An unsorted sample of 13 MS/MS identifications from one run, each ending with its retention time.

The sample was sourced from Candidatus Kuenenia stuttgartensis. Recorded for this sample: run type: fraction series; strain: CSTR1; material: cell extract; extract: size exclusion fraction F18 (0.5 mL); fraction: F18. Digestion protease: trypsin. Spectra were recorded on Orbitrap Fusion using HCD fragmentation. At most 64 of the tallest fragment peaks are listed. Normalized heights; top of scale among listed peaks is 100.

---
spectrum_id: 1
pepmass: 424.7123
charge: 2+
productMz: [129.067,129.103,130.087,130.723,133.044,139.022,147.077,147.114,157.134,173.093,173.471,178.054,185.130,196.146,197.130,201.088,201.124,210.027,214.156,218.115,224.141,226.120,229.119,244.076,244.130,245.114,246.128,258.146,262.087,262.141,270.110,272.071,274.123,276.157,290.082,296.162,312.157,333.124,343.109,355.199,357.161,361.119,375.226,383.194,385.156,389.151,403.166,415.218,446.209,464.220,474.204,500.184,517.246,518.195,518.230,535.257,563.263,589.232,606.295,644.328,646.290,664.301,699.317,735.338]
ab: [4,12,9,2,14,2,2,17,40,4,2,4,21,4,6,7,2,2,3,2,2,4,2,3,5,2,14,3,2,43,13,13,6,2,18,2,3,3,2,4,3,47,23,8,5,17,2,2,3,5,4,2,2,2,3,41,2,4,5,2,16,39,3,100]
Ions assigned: 147.114 y1 | 262.141 y2 | 375.226 y3 | 535.257 y4 | 664.301 y5 | 735.338 y6 | 185.130 b2 | 474.204 b4 | 129.103 y1-18 | 130.087 y1-17 | 244.130 y2-18 | 245.114 y2-17 | 517.246 y4-18 | 518.230 y4-17 | 646.290 y5-18 | 296.162 b3-18 | 157.134 a2 | 446.209 a4 | 173.093 int. AE-28 | 201.088 int. AE | 201.124 int. ID-28 | 229.119 int. ID | 246.128 int. C[Carbamidomethyl]I-28 | 262.087 int. EC[Carbamidomethyl]-28 | 272.071 int. EC[Carbamidomethyl]-18 | 274.123 int. C[Carbamidomethyl]I | 290.082 int. EC[Carbamidomethyl] | 343.109 int. AEC[Carbamidomethyl]-18 | 361.119 int. AEC[Carbamidomethyl] | 385.156 int. EC[Carbamidomethyl]I-18 | 389.151 int. C[Carbamidomethyl]ID | 403.166 int. EC[Carbamidomethyl]I | 518.195 int. EC[Carbamidomethyl]ID | 133.044 imm(C(cam))
Rank 1: IAEC[Carbamidomethyl]IDK
Conf.: 99%
Lower-ranked matches: none close
Retention time: 13.9 min

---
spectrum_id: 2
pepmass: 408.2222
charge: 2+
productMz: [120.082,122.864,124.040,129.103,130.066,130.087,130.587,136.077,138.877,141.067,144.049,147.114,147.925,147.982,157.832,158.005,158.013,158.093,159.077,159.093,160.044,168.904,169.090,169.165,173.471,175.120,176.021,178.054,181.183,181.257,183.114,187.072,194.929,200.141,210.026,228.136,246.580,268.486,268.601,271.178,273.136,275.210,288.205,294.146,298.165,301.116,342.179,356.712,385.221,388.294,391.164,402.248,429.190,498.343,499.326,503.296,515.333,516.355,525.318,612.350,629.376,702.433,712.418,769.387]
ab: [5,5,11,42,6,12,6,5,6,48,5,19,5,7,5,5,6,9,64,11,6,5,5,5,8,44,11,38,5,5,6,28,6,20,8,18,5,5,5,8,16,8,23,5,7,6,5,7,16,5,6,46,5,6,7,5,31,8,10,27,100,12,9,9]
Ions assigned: 175.120 y1 | 288.205 y2 | 402.248 y3 | 515.333 y4 | 629.376 y5 | 187.072 b2 | 301.116 b3 | 158.093 y1-17 | 271.178 y2-17 | 385.221 y3-17 | 612.350 y5-17 | 159.077 a2 | 200.141 int. NL-28 | 228.136 int. NL | 342.179 int. NLN
Rank 1: GENLNIR
Conf.: 99%
Lower-ranked matches: none close
Retention time: 15.2 min

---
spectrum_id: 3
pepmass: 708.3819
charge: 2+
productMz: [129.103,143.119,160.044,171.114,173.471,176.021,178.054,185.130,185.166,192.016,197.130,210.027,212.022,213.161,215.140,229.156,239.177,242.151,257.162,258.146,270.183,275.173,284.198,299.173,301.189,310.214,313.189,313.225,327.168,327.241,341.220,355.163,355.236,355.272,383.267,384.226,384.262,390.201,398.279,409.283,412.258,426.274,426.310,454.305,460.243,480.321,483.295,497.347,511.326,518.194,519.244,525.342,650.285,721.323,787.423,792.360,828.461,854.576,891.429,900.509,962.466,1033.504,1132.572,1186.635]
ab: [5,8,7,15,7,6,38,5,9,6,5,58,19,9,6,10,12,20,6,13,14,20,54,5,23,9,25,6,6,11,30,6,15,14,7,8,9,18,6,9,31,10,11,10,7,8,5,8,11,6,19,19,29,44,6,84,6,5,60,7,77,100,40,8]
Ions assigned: 275.173 y2 | 390.201 y3 | 519.244 y4 | 650.285 y5 | 721.323 y6 | 792.360 y7 | 891.429 y8 | 962.466 y9 | 1033.504 y10 | 1132.572 y11 | 171.114 b2 | 284.198 b3 | 383.267 b4 | 454.305 b5 | 525.342 b6 | 129.103 y1-18 | 257.162 y2-18 | 258.146 y2-17 | 143.119 a2 | 355.272 a4 | 426.310 a5 | 497.347 a6 | 185.166 int. IV-28 | 213.161 int. IV | 242.151 int. VAA | 270.183 int. GIV | 313.189 int. AAVA | 341.220 int. GIVA | 355.236 int. IVAA
Rank 1: LGIVAAVAAMEDQK
Conf.: 99%
Lower-ranked matches: none close
Retention time: 29.7 min

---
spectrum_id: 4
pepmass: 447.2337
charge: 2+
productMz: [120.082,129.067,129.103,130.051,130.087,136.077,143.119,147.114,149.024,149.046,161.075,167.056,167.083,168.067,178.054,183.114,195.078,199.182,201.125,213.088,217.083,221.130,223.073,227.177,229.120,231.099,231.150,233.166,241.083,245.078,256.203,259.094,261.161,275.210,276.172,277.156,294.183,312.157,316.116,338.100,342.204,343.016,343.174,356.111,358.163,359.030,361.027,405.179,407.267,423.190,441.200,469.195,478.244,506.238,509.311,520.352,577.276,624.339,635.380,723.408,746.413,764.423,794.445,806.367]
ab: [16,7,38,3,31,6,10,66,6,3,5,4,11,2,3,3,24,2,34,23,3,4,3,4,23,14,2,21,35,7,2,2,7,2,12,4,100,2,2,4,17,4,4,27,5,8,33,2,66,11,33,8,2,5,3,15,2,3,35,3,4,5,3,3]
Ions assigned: 147.114 y1 | 294.183 y2 | 407.267 y3 | 520.352 y4 | 635.380 y5 | 764.423 y6 | 259.094 b2 | 129.103 y1-18 | 130.087 y1-17 | 276.172 y2-18 | 277.156 y2-17 | 746.413 y6-18 | 241.083 b2-18 | 356.111 b3-18 | 469.195 b4-18 | 231.099 a2 | 199.182 int. IL-28 | 201.125 int. DI-28 | 217.083 int. ED-28 | 227.177 int. IL | 229.120 int. DI | 233.166 int. LF-28 | 245.078 int. ED | 261.161 int. LF | 342.204 int. DIL | 358.163 int. EDI | 120.082 imm(F)
Rank 1: EEDILFK
Conf.: 99%
Lower-ranked matches: none close
Retention time: 22.3 min

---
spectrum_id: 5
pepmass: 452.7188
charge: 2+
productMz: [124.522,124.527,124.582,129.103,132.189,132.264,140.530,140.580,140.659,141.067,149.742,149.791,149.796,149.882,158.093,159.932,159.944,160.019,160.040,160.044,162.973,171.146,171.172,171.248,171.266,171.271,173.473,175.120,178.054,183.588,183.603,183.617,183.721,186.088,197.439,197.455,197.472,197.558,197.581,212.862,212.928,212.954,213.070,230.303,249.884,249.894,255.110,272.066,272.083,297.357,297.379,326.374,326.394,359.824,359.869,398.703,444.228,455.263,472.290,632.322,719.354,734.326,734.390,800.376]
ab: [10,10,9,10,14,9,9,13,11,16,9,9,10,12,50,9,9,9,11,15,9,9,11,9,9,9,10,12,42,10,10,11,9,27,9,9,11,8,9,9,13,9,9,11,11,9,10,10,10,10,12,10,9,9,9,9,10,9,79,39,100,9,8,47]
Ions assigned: 175.120 y1 | 472.290 y4 | 632.322 y5 | 719.354 y6 | 186.088 b2 | 455.263 y4-17 | 255.110 b3-18 | 158.093 a2
Rank 1: NASC[Carbamidomethyl]PISR
Conf.: 98%
Lower-ranked matches: none close
Retention time: 12.3 min

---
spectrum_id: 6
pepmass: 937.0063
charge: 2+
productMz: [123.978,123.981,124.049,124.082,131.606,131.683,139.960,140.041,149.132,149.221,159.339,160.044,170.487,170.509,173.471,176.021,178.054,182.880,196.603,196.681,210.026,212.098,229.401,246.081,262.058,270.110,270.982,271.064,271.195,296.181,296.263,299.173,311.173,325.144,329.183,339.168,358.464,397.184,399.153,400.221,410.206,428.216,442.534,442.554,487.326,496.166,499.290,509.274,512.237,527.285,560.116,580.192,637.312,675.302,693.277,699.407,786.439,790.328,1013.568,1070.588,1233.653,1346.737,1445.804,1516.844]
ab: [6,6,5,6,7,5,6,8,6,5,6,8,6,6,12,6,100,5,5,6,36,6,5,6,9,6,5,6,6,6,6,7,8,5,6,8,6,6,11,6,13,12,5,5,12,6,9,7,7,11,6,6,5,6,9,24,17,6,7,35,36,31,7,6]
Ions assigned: 487.326 y5 | 699.407 y7 | 786.439 y8 | 1013.568 y10 | 1070.588 y11 | 1233.653 y12 | 1346.737 y13 | 1445.804 y14 | 1516.844 y15 | 428.216 b5 | 527.285 b6 | 339.168 b4-18 | 410.206 b5-18 | 509.274 b6-18 | 400.221 a5 | 499.290 a6 | 270.110 int. PDG | 299.173 int. GGIA
Rank 1: EGGIAVLYGNLSPDGAVIK
Conf.: 99%
Lower-ranked matches: none close
Retention time: 29.8 min

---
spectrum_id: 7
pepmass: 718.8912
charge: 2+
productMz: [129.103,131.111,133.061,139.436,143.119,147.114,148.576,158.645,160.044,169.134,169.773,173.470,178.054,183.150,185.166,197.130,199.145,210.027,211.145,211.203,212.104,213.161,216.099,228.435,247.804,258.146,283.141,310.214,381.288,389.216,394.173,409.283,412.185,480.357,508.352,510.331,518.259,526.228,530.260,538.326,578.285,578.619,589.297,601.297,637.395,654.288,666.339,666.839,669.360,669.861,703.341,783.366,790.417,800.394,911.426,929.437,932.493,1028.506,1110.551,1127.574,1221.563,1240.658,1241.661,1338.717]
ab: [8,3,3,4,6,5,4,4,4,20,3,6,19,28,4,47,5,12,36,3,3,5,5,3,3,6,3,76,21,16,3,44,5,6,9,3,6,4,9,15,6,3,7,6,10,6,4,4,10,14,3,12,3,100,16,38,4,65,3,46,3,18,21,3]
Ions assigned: 147.114 y1 | 389.216 y3 | 518.259 y4 | 589.297 y5 | 703.341 y6 | 800.394 y7 | 929.437 y8 | 1028.506 y9 | 1127.574 y10 | 1240.658 y11 | 669.360 y12(2+) | 197.130 b2 | 310.214 b3 | 409.283 b4 | 508.352 b5 | 637.395 b6 | 129.103 y1-18 | 258.146 y2-17 | 783.366 y7-17 | 911.426 y8-18 | 1110.551 y10-17 | 169.134 a2 | 381.288 a4 | 480.357 a5 | 183.150 int. PI-28 | 185.166 int. IV-28 | 199.145 int. VV | 211.145 int. PI | 212.104 int. PN | 213.161 int. IV | 283.141 int. PNA | 412.185 int. EPNA | 526.228 int. PNAEN | 538.326 int. PIVVE | 654.288 int. PNAENQ | 669.861 y12(2+) iso1 | 1241.661 y11 iso1
Rank 1: VPIVVEPNAENQK
Conf.: 99%
Lower-ranked matches: none close
Retention time: 19.2 min

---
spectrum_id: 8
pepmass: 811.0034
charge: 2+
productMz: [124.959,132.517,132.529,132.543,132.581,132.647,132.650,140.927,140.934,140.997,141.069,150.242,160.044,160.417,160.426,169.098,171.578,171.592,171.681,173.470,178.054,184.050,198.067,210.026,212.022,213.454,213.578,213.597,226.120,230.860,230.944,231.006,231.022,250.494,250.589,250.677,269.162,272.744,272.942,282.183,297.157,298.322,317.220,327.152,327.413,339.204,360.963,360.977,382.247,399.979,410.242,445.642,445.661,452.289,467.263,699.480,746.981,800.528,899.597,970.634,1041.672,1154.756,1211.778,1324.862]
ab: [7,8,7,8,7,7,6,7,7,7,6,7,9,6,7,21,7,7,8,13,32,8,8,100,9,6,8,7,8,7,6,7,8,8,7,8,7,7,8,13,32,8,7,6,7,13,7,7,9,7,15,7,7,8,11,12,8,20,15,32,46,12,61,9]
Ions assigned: 317.220 y3 | 699.480 y7 | 800.528 y8 | 899.597 y9 | 970.634 y10 | 1041.672 y11 | 1154.756 y12 | 1211.778 y13 | 1324.862 y14 | 746.981 y16(2+) | 226.120 b3 | 297.157 b4 | 410.242 b5 | 467.263 b6 | 269.162 a4 | 382.247 a5 | 282.183 int. PAI | 339.204 int. PAIG | 452.289 int. PAIGI
Rank 1: GAPAIGIAAVTGVLLGIK
Conf.: 99%
Lower-ranked matches: none close
Retention time: 37.2 min

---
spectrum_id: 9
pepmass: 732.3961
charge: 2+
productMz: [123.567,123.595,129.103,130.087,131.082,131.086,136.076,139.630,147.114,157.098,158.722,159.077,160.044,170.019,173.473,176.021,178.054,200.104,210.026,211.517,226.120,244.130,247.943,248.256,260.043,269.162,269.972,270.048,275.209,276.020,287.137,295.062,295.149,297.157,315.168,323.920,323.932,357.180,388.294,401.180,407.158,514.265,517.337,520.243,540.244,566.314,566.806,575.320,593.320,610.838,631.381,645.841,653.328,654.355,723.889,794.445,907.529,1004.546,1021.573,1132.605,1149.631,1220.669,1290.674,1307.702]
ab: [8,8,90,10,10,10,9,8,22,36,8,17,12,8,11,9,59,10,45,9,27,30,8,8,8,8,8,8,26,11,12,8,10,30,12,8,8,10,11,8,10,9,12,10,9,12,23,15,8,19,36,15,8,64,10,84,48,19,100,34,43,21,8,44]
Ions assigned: 147.114 y1 | 275.209 y2 | 388.294 y3 | 517.337 y4 | 631.381 y5 | 794.445 y6 | 907.529 y7 | 1021.573 y8 | 1149.631 y9 | 575.320 y9(2+) | 1220.669 y10 | 610.838 y10(2+) | 1307.702 y11 | 654.355 y11(2+) | 157.098 b2 | 244.130 b3 | 315.168 b4 | 130.087 y1-17 | 1004.546 y8-17 | 1132.605 y9-17 | 566.314 y9-18(2+) | 566.806 y9-17(2+) | 1290.674 y11-17 | 645.841 y11-17(2+) | 226.120 b3-18 | 297.157 b4-18 | 540.244 b6-17 | 653.328 b7-17 | 129.103 a2 | 723.889 p-17(2+) | 131.082 int. SA-28 | 159.077 int. SA | 200.104 int. AQ | 287.137 int. SAQ | 357.180 int. NEL | 401.180 int. SAQN | 407.158 int. YNE | 520.243 int. LYNE | 136.076 imm(Y)
Rank 1: GVSAQNLYNELKK
Conf.: 99%
Lower-ranked matches: none close
Retention time: 21.4 min

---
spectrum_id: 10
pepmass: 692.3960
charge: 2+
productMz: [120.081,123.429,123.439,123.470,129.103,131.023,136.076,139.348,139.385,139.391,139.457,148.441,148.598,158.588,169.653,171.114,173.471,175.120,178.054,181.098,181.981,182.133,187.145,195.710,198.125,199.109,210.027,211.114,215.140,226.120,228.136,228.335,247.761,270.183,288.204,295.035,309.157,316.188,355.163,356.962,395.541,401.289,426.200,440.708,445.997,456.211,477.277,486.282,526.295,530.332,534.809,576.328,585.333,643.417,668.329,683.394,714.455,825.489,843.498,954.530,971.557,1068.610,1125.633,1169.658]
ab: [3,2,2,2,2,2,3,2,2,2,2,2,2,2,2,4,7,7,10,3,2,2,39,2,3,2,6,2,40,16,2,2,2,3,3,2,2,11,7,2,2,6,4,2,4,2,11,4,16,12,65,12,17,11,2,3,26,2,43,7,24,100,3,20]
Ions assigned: 175.120 y1 | 288.204 y2 | 401.289 y3 | 530.332 y4 | 643.417 y5 | 714.455 y6 | 843.498 y7 | 971.557 y8 | 486.282 y8(2+) | 1068.610 y9 | 534.809 y9(2+) | 1169.658 y10 | 585.333 y10(2+) | 215.140 b2 | 316.188 b3 | 825.489 y7-18 | 954.530 y8-17 | 477.277 y8-18(2+) | 526.295 y9-17(2+) | 576.328 y10-18(2+) | 187.145 a2 | 683.394 p-18(2+) | 171.114 int. TP-28 | 181.098 int. TP-18 | 198.125 int. PQ-28 | 199.109 int. TP | 226.120 int. PQ | 355.163 int. PQE | 426.200 int. PQEA | 456.211 int. TPQE | 668.329 int. PQEAIE
Rank 1: TLTPQEAIELIR
Conf.: 99%
Lower-ranked matches: none close
Retention time: 29.1 min

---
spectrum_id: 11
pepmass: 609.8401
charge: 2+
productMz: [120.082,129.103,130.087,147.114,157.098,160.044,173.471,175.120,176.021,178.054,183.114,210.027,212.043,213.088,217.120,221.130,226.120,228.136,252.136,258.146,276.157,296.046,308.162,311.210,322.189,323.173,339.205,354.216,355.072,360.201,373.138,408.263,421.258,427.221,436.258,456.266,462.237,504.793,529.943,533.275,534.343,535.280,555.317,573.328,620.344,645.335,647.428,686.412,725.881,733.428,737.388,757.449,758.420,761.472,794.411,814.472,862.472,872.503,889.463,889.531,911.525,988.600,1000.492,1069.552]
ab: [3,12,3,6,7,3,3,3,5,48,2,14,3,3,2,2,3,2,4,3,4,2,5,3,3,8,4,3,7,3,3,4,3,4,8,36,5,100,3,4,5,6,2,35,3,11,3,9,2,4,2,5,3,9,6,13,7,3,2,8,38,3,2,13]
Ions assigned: 147.114 y1 | 276.157 y2 | 573.328 y5 | 686.412 y6 | 757.449 y7 | 814.472 y8 | 911.525 y9 | 456.266 y9(2+) | 504.793 y10(2+) | 308.162 b3 | 462.237 b5 | 533.275 b6 | 129.103 y1-18 | 130.087 y1-17 | 258.146 y2-18 | 555.317 y5-18 | 183.114 a2 | 226.120 int. PGA | 252.136 int. PPG | 323.173 int. PPGA | 339.205 int. PGAI | 427.221 int. PSLE | 436.258 int. PPGAI
Rank 1: [Gln->pyro-Glu]-QVPPGAIPSLEK
Conf.: 99%
Lower-ranked matches: none close
Retention time: 27.7 min

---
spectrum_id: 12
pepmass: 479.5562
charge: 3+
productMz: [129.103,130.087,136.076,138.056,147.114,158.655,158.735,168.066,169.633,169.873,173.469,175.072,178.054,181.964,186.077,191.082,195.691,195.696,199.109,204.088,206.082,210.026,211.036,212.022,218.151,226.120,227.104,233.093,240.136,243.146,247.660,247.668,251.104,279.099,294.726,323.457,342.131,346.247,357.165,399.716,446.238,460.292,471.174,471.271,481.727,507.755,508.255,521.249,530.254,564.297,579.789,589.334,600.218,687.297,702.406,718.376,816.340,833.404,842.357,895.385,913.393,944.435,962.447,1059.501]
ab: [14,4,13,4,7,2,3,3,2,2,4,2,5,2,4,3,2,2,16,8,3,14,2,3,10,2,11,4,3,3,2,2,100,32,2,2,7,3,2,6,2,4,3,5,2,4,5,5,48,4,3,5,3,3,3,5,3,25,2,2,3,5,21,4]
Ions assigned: 147.114 y1 | 218.151 y2 | 346.247 y3 | 460.292 y4 | 589.334 y5 | 718.376 y6 | 833.404 y7 | 962.447 y8 | 481.727 y8(2+) | 1059.501 y9 | 530.254 y9(2+) | 579.789 y10(2+) | 279.099 b2 | 129.103 y1-18 | 130.087 y1-17 | 944.435 y8-18 | 521.249 y9-18(2+) | 251.104 a2 | 199.109 int. PE-28 | 227.104 int. PE | 243.146 int. NK | 342.131 int. PED | 471.174 int. PEDE | 600.218 int. PEDEE | 136.076 imm(Y)
Rank 1: DYVPEDEENKAK
Conf.: 99%
Lower-ranked matches: none close
Retention time: 14.3 min

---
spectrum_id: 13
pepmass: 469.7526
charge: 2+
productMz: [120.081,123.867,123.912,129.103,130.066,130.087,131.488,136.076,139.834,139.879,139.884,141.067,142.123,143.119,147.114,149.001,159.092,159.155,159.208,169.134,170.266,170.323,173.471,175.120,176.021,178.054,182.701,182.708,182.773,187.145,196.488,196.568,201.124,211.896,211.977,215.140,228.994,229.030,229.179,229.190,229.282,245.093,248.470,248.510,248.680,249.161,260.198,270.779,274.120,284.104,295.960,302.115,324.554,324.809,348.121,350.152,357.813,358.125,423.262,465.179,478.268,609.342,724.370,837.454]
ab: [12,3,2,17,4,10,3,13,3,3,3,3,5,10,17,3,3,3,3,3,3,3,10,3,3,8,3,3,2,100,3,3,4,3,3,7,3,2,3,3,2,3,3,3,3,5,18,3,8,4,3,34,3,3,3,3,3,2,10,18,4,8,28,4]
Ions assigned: 147.114 y1 | 260.198 y2 | 423.262 y3 | 609.342 y4 | 724.370 y5 | 837.454 y6 | 215.140 b2 | 129.103 y1-18 | 130.087 y1-17 | 187.145 a2 | 274.120 int. DW-28 | 302.115 int. DW | 350.152 int. WY | 465.179 int. DWY | 136.076 imm(Y) | 159.092 imm(W)
Rank 1: TIDWYIK
Conf.: 99%
Lower-ranked matches: none close
Retention time: 24.6 min